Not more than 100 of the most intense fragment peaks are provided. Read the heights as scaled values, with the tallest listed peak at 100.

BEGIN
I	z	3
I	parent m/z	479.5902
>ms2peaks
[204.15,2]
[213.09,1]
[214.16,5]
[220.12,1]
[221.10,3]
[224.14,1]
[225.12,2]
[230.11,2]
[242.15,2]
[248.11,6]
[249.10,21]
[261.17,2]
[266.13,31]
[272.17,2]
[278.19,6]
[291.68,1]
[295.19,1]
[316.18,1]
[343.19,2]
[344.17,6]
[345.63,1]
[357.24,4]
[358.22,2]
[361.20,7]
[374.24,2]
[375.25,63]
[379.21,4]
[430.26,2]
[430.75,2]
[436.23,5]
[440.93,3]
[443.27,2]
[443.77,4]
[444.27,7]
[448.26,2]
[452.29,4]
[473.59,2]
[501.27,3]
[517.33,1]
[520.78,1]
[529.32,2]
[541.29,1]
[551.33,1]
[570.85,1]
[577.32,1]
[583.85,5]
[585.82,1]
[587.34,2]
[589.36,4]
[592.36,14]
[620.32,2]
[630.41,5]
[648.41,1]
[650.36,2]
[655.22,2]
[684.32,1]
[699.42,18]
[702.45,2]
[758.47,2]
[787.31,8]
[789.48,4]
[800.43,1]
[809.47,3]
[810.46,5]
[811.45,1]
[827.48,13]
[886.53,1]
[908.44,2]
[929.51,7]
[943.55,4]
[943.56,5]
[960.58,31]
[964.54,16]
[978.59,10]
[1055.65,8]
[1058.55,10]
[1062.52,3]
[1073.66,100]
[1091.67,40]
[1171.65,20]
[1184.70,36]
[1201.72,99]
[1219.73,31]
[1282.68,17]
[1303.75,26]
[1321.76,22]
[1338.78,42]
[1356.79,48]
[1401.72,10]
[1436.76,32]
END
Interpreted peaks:
mz,ion
278.19,y2 +PR(+6)
375.25,y3 +P
501.27,y8++
1058.55,y9 +G
1171.65,y10 +L
650.36,y11++ +Q
266.13,b2 +HQ
379.21,b3 +L
436.23,b4 +G
620.32,b6 +PS
448.26,b8++ +LR(+6)
1062.52,b9 +S(ph)
261.17,y2-NH3
357.24,y3-H2O
358.22,y3-NH3
444.27,y4-H3PO4
344.17,y5-NH3++
800.43,y6-NH3
452.29,y8-H3PO4++
960.58,y9-H3PO4
520.78,y9-H2O++
1073.66,y10-H3PO4
577.32,y10-H2O++
1201.72,y11-H3PO4
1282.68,y11-NH3
248.11,b2-H2O
249.10,b2-NH3
361.20,b3-H2O
964.54,b9-H3PO4
473.59,p-H2O+++
1436.76,p
214.16,int QL-CO
242.15,int QL
First choice: HQLGPSLR(+6)S(ph)PPR(+6)
Reliability: confident, 99%
PTMs: a heavy SILAC label on R8, phosphorylation on S9 and a heavy SILAC label on R12; Elemental formula: C46[13C]12H98N21O19P; Precursor error: -0.0 ppm; Intensity explained: 55%; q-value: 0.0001; Protein match: Lysine-specific demethylase 2B (KDM2B, Q8NHM5); Organism: Homo sapiens; Observed mass: 1435.749 Da

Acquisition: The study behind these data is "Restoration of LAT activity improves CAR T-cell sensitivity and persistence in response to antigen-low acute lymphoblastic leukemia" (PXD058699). The origin of the sample is Homo sapiens. The proteins had been digested by trypsin. The spectra were recorded on Q Exactive HF-X. Fragments with a clear isotope pattern were recalculated as singly charged ions.